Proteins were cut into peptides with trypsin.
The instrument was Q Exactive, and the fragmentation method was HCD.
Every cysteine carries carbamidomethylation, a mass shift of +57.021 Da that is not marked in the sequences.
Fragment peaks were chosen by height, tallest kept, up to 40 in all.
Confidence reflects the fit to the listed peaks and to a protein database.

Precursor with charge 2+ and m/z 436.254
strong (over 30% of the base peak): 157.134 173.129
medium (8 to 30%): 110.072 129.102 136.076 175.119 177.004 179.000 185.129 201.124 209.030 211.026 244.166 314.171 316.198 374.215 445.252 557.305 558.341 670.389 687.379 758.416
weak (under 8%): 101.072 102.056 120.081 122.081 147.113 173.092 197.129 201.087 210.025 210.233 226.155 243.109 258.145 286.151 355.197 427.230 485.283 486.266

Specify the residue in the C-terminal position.
R = arginine.

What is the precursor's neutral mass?
That works out to 870.493 Da: (m/z − 1.00728) × 2.

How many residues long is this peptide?
It contains 8 residues.

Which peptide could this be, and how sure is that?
{"LAELAAQR": 0.99}

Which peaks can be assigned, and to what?
101.072 = Q immonium, 102.056 = E immonium, 157.134 = a2, 175.119 = y1, 185.129 = b2, 286.151 = y2-17, 314.171 = b3, 374.215 = y3, 445.252 = y4, 558.341 = y5, 687.379 = y6, 758.416 = y7

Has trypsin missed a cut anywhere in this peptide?
There are none.

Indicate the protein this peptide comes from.
Eukaryotic translation initiation factor 3 subunit A (A0A1I8G4D3), residues 1602 to 1609; the same sequence is also encoded elsewhere (other genes: 3).